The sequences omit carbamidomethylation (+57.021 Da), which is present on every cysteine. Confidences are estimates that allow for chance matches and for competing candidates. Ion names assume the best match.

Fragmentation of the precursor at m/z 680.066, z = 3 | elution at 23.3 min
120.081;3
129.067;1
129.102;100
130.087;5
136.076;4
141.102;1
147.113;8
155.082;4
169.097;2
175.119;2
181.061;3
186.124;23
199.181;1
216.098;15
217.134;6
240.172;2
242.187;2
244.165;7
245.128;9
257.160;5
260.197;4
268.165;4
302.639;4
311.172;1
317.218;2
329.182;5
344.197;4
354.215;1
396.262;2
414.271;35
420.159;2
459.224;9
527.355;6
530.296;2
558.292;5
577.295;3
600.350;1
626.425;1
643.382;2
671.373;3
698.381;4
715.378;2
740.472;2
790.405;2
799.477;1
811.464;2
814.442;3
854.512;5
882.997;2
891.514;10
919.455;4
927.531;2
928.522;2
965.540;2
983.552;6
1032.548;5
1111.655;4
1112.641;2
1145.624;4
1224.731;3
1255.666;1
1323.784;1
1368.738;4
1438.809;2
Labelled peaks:
- b3-H2O^2, 120.081
- b2, 129.067
- y1-H2O, 129.102
- y1-NH3, 130.087
- y1, 147.113
- b4-NH3^2, 169.097
- y2-H2O, 242.187
- b3, 257.160
- y2, 260.197
- int. LPG, 268.165
- y3, 317.218
- int. PFV, 344.197
- b4, 354.215
- y4-H2O, 396.262
- y4, 414.271
- int. PFVD, 459.224
- y5, 527.355
- int. PFVDV, 558.292
- b6, 600.350
- y6, 626.425
- int. PFVDVL, 671.373
- b7, 715.378
- y7, 740.472
- b8, 814.442
- y8, 854.512
- y16-NH3^2, 882.997
- y16^2, 891.514
- b9, 927.531
- y9-H2O, 965.540
- y9, 983.552
- y10, 1111.655
- y11, 1224.731
- y12, 1323.784
- y13, 1438.809
Best hit: AGKPFVDVLKENNVLPGIK (99%)
Mods: none; Molecular formula: C94H156N24O26; Calculated mass: 2037.1623 Da; Matched intensity: 66%; Bonds covered: 16 of 18; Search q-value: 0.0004; Taxon: Brachypodium distachyon; Residues whose order the peaks leave open: A1-G2, F5-V6

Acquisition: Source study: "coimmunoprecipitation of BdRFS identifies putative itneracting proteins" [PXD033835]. The material is from Brachypodium distachyon. Experimental condition: material: leaf; health: healthy; extract: co-immunoprecipitation eluate, in-gel trypsin digest. Peptides were generated by digestion with trypsin. Recorded with HCD fragmentation (instrument: Q Exactive HF).